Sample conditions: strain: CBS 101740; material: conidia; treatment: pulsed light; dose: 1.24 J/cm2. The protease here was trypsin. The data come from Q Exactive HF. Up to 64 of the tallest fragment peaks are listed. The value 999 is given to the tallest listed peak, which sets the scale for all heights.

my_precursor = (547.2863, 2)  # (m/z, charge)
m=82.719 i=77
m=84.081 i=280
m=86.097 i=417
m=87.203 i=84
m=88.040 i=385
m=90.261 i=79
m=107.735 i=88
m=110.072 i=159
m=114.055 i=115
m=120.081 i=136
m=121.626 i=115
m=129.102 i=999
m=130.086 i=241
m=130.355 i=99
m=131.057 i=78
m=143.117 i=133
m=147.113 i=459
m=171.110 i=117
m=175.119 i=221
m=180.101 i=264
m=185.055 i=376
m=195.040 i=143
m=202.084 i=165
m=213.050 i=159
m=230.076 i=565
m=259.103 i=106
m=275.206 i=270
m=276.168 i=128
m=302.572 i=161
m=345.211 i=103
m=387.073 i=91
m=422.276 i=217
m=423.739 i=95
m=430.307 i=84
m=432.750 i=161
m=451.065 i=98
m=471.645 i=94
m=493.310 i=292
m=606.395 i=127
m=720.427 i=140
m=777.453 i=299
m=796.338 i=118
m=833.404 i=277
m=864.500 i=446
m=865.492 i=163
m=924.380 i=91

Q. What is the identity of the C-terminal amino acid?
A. K = lysine.

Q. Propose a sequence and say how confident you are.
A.
  DNSGNIAFKK, 99%

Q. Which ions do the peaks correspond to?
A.
y1-H2O	129.102
b2	230.076
y1	147.113
y8	864.500
immonium L/I	86.097
a1	88.040
y7	777.453
y4	493.310
immonium K-NH3	84.081
y2	275.206
y1-NH3	130.086
y3	422.276
a2	202.084
y8++	432.750
b2-NH3	213.050
y6	720.427
immonium F	120.081
int FK	276.168
y5	606.395
int NSG	259.103
y8-H2O++	423.739